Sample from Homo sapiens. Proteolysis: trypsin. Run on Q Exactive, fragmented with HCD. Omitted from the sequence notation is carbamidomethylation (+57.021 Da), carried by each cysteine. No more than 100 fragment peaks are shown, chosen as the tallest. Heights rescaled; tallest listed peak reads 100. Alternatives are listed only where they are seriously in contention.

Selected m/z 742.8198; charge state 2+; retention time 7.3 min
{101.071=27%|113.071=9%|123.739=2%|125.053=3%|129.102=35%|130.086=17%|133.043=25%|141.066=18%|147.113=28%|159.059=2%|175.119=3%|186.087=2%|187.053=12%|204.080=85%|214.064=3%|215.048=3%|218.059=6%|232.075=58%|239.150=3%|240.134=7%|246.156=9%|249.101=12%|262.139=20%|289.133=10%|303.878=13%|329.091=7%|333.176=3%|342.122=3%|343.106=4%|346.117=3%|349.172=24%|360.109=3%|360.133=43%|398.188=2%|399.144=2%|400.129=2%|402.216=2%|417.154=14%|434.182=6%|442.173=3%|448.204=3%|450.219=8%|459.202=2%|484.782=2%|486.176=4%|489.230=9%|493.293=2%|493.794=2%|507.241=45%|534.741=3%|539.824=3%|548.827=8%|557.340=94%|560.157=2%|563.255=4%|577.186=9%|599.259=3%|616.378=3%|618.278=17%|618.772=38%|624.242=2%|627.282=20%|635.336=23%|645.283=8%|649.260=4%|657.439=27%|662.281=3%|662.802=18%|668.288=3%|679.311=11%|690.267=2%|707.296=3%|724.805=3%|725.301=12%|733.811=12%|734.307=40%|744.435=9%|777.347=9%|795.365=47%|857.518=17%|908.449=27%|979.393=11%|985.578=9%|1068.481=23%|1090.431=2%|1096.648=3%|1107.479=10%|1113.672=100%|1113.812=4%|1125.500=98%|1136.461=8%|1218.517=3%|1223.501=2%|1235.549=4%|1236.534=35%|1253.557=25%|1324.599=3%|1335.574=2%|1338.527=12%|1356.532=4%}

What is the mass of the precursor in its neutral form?
That works out to 1483.625 Da: (m/z − 1.00728) × 2.

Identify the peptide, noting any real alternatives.
CAQGCICKGTSDK
Chance of being right: 99%

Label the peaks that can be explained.
101.071  imm(Q)
129.102  y1-H2O
130.086  y1-NH3
133.043  a1
147.113  y1
186.087  internal QG
204.080  a2
214.064  b2-H2O
218.059  internal GC
232.075  b2
262.139  y2
289.133  internal CK
342.122  b3-H2O
343.106  b3-NH3
346.117  internal QGC
349.172  y3
360.133  b3
398.188  y7++
399.144  b4-H2O
400.129  b4-NH3
402.216  internal ICK
417.154  b4
450.219  y4
459.202  internal QGCI
489.230  y5-H2O
507.241  y5
534.741  y9++
560.157  b5-NH3
563.255  y10++
577.186  b5
618.278  y11-H2O++
618.772  y11-NH3++
627.282  y11++
635.336  y6
662.802  y12++
690.267  b6
733.811  precursor-H2O++
734.307  precursor-NH3++
795.365  y7
908.449  y8
1068.481  y9
1125.500  y10
1136.461  b10
1223.501  b11
1235.549  y11-H2O
1236.534  y11-NH3
1253.557  y11
1324.599  y12
1338.527  b12

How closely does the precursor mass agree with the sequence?
The theoretical m/z is 742.8182, which gives an error of +2.2 ppm.

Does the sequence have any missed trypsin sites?
No cut occurred after K8, so the count is 1.